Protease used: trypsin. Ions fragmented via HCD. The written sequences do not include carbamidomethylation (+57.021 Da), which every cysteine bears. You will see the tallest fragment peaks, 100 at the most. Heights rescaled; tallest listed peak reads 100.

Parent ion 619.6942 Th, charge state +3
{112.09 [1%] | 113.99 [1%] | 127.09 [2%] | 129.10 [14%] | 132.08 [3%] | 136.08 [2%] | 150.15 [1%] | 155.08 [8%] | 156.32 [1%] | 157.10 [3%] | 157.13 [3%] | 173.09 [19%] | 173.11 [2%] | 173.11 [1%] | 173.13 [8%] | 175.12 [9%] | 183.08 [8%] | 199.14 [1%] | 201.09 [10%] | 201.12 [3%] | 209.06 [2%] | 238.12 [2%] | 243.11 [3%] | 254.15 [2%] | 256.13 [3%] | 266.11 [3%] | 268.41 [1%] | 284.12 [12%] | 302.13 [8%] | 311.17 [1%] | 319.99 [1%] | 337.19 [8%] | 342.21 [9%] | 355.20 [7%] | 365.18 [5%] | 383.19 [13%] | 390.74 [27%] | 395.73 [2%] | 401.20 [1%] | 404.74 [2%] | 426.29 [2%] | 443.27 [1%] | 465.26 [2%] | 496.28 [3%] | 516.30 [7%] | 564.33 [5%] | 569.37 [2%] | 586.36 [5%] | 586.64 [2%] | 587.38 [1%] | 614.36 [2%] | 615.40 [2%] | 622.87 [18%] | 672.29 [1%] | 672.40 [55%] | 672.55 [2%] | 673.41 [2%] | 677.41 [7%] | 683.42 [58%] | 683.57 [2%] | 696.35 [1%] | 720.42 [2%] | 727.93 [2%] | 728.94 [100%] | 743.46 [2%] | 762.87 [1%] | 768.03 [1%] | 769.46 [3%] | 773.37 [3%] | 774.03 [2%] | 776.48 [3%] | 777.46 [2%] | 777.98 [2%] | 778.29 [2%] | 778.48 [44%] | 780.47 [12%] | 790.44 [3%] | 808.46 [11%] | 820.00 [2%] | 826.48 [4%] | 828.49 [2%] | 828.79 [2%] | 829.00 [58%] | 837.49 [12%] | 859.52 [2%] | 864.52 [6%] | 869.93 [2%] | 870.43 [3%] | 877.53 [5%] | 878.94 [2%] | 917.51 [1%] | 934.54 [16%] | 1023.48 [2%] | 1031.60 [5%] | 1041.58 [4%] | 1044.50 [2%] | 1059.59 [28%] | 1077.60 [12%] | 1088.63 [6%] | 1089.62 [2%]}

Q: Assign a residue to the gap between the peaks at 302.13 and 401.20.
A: Gap of 99.07 observed, consistent with residue mass 99.07 for valine (V).

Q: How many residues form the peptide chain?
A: Residue count: 19.

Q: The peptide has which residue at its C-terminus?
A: Arginine, written R.

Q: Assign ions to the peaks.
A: y1 +R 175.12, y6 586.36, y7 +P 683.42, y7++ 342.21, y8 +P 780.47, y8++ 390.74, y9 +G 837.49, y10 +P 934.54, y11 +P 1031.60, y11++ 516.30, y12 +G 1088.63, y13++ +R 622.87, y14++ +V 672.40, y15++ +L 728.94, y16++ +V 778.48, y17++ +T 829.00, y18++ +A 864.52, b2 +EA 201.09, b3 +T 302.13, b4 +V 401.20, b7 +LVR 769.46, b8 +G 826.48, b11 +PPG 1077.60, y13-NH3++ 614.36, y17-H2O++ 820.00, b2-H2O 183.08, b3-H2O 284.12, b4-H2O 383.19, b5-H2O 496.28, b8-H2O 808.46, b8-H2O++ 404.74, b11-H2O 1059.59, a2 173.09, GP-CO internal 127.09, GV-CO internal 129.10, GP internal 155.08, GV internal 157.10, TV-CO internal 173.13, VV internal 199.14, TV internal 201.12, PGGV internal 311.17, LVRG internal 426.29, imm R-NH3 112.09

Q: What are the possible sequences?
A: EATVLVRGPPGPPGGVVVR (very strong)

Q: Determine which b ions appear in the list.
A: b2, b3, b4, b7, b8 and b11.

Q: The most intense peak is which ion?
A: Ion y15++ is the peak at m/z 728.94: the last 15 residues (LVRGPPGPPGGVVVR), charge 2+.

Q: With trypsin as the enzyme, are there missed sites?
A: Total missed: 1 (after R7).